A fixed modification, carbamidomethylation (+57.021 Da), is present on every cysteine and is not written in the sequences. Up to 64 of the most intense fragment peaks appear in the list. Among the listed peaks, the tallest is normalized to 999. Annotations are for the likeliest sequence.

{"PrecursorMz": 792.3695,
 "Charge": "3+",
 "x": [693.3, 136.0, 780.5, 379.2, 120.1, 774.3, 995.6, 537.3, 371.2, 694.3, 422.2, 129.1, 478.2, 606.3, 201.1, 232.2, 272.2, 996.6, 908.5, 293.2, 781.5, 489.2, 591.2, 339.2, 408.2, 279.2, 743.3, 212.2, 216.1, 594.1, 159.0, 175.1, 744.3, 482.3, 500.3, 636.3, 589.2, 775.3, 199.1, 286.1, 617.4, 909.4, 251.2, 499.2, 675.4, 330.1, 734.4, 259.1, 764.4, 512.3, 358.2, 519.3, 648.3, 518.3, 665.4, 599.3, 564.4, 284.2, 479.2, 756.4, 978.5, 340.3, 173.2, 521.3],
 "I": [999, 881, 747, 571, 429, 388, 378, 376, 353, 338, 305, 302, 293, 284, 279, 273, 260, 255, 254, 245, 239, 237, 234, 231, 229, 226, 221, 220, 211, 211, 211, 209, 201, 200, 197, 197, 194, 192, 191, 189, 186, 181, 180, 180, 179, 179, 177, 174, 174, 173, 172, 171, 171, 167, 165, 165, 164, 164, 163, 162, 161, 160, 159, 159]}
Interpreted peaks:
175.1 → y1 +R
232.2 → y2 +G
379.2 → y3 +F
478.2 → y4 +V
606.3 → y5 +Q
693.3 → y6 +S
780.5 → y7 +S
908.5 → y8 +Q
995.6 → y9 +S
201.1 → b2 +LS
537.3 → b10++
734.4 → b14++
675.4 → y6-H2O
518.3 → b5-H3PO4
617.4 → b6-H3PO4
173.2 → a2
120.1 → imm(F)
136.0 → imm(Y)
694.3 → y6 iso1
781.5 → y7 iso1
909.4 → y8 iso1
996.6 → y9 iso1
Plausible peptides:
1. LSFT[Phospho]SVGSITSGYSQSSQVFGR (confidence 20%)
2. LSFTS[Phospho]VGSITSGYSQSSQVFGR (confidence 20%)
3. LSFTSVGS[Phospho]ITSGYSQSSQVFGR (confidence 15%)
4. LSFTSVGSITS[Phospho]GYSQSSQVFGR (confidence 15%)
The site of the modification is ambiguous.
Precursor neutral mass: 2374.087 Da

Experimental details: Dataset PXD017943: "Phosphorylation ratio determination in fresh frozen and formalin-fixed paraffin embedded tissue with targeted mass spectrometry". Source species: Homo sapiens. The sample: material: fresh frozen brain tissue; clinical group: normal brain. Acquisition was done on Orbitrap Fusion Lumos. MS2 resolution: low (0.5 m/z tolerance).